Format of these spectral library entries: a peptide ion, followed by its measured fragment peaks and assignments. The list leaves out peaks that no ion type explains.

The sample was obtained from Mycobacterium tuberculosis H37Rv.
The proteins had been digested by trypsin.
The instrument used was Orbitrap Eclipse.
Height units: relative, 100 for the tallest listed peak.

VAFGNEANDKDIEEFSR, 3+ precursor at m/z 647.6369
pk 120.081 44 [imm F]
pk 143.118 27 [a2]
pk 171.113 24 [b2]
pk 175.118 10 [y1]
pk 244.092 8 [internal NE]
pk 319.140 8 [internal FGN]
pk 409.223 8 [y3]
pk 538.265 15 [y4]
pk 662.318 27 [y11^2+]
pk 667.305 24 [y5]
pk 717.833 11 [y12-H2O^2+]
pk 726.836 14 [y12^2+]
pk 780.389 16 [y6]
pk 783.858 21 [y13^2+]
pk 803.854 11 [y14-NH3^2+]
pk 812.369 82 [y14^2+]
pk 877.394 10 [y7-H2O]
pk 885.902 100 [y15^2+]
pk 895.419 30 [y7]
pk 921.419 36 [y16^2+]
pk 1023.508 13 [y8]
pk 1252.568 14 [y10]
pk 1323.620 14 [y11]
Reliability: confident, 99%

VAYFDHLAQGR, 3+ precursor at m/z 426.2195
pk 110.071 74 [imm H]
pk 120.081 81 [imm F]
pk 136.076 100 [imm Y]
pk 143.118 41 [a2]
pk 158.092 14 [y1-NH3]
pk 171.113 11 [b2]
pk 175.119 52 [y1]
pk 207.113 38 [internal AY-CO]
pk 223.156 16 [internal HL-CO]
pk 225.099 13 [internal DH-CO]
pk 232.140 14 [y2]
pk 235.108 13 [internal AY]
pk 251.151 19 [internal HL]
pk 253.094 26 [internal DH]
pk 341.194 41 [y6^2+]
pk 360.198 17 [y3]
pk 398.707 14 [y7^2+]
pk 400.161 11 [internal FDH]
pk 431.237 99 [y4]
pk 463.240 15 [b4-H2O]
pk 472.243 11 [y8^2+]
pk 544.322 87 [y5]
pk 553.775 17 [y9^2+]
pk 589.297 14 [y10^2+]
pk 681.385 54 [y6]
pk 796.411 48 [y7]
pk 943.479 29 [y8]
Reliability: confident, 99%

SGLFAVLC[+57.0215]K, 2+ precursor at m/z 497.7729
pk 120.080 48 [imm F]
pk 129.101 12 [y1-H2O]
pk 130.085 7 [y1-NH3]
pk 143.118 6 [internal GL-CO]
pk 147.112 14 [y1]
pk 171.113 7 [internal GL]
pk 191.118 10 [internal FA-CO]
pk 219.113 10 [internal FA]
pk 240.135 6 [b3-H2O]
pk 258.144 30 [b3]
pk 274.121 14 [internal LC[+57.0215]]
pk 284.198 6 [internal AVL]
pk 289.133 8 [y2-H2O]
pk 307.144 71 [y2]
pk 318.180 17 [internal GLF]
pk 332.197 7 [internal LFA]
pk 420.228 47 [y3]
pk 519.296 36 [y4]
pk 590.333 84 [y5]
pk 737.402 100 [y6]
Reliability: confident, 99%

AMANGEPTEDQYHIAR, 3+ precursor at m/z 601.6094
pk 136.075 12 [imm Y]
pk 175.090 53 [a2]
pk 175.118 42 [y1]
pk 203.085 20 [b2]
pk 246.156 24 [y2]
pk 359.236 15 [y3]
pk 443.175 15 [internal PTED]
pk 496.300 20 [y4]
pk 566.768 12 [y9^2+]
pk 615.300 100 [y10^2+]
pk 659.359 17 [y5]
pk 708.321 11 [y12^2+]
pk 787.418 19 [y6]
pk 902.462 22 [y7]
pk 1031.488 30 [y8]
pk 1132.538 27 [y9]
pk 1229.595 72 [y10]
Reliability: confident, 99%